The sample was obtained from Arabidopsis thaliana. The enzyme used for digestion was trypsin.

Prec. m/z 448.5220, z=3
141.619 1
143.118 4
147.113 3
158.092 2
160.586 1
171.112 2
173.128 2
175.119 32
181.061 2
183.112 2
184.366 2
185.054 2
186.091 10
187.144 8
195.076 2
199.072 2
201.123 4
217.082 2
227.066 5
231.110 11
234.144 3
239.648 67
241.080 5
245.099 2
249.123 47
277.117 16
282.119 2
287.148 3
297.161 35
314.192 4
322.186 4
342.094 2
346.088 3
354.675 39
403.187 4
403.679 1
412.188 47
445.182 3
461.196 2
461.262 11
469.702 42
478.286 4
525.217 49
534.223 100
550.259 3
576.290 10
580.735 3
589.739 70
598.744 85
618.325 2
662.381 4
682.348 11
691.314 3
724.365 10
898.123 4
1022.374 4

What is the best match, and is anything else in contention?
FEEDDDDFRR
Reliability: 99%

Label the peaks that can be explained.
  175.119 y1
  478.286 y3
  239.648 y3(2+)
  297.161 y4(2+)
  354.675 y5(2+)
  412.188 y6(2+)
  469.702 y7(2+)
  534.223 y8(2+)
  598.744 y9(2+)
  277.117 b2
  158.092 y1-NH3
  314.192 y2-NH3
  461.262 y3-NH3
  576.290 y4-NH3
  691.314 y5-NH3
  403.187 y6-H2O(2+)
  403.679 y6-NH3(2+)
  525.217 y8-H2O(2+)
  589.739 y9-H2O(2+)
  249.123 a2
  346.088 int(DDD)

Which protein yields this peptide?
Flowering time control protein FCA (C24_LOCUS18204, A0A5S9XUY3), residues 71 to 80; it is shared, with other genes numbering 1.

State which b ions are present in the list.
b2.